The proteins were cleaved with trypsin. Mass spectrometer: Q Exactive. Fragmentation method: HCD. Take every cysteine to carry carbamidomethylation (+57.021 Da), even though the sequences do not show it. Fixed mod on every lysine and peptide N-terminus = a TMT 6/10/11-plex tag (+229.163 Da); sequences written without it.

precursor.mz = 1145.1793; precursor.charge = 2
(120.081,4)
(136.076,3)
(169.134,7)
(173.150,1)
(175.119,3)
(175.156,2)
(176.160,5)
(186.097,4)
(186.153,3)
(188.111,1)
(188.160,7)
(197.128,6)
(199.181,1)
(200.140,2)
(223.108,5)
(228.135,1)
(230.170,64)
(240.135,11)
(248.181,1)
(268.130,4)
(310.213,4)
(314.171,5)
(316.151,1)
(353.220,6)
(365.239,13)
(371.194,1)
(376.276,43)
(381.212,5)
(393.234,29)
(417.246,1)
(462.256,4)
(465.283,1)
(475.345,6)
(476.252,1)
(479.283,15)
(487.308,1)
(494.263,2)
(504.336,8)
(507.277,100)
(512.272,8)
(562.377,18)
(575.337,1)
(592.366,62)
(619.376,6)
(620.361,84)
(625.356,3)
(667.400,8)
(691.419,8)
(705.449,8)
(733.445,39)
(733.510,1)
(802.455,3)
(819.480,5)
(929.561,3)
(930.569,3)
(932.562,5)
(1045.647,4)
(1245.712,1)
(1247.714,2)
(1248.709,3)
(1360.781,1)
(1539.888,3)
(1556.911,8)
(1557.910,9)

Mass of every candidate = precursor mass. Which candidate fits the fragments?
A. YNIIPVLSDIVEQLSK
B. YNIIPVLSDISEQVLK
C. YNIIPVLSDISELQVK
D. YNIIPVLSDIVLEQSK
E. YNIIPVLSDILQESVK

Chosen: E (YNIIPVLSDILQESVK). Tally of matched b and y ions: 11 for A, 11 for B, 12 for C, 11 for D and 15 for E.

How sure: 99%
Explained peaks: immonium Y 136.076, PV-CO internal 169.134, PV internal 197.128, NI-CO internal 200.140, NI internal 228.135, tag ion 230.170, IPV internal 310.213, LSD internal 316.151, a1 365.239, LQE internal 371.194, y1 376.276, b1 393.234, y2 475.345, a2 479.283, b2 507.277, PVLSD internal 512.272, y3 562.377, a3 592.366, b3 620.361, PVLSDI internal 625.356, y4 691.419, a4 705.449, b4 733.445, y5-NH3 802.455, y5 819.480, b6 929.561, b6+i 930.569, y6 932.562, y7 1045.647, y9 1247.714, y10 1360.781, y12-NH3 1539.888, y12 1556.911, y12+i 1557.910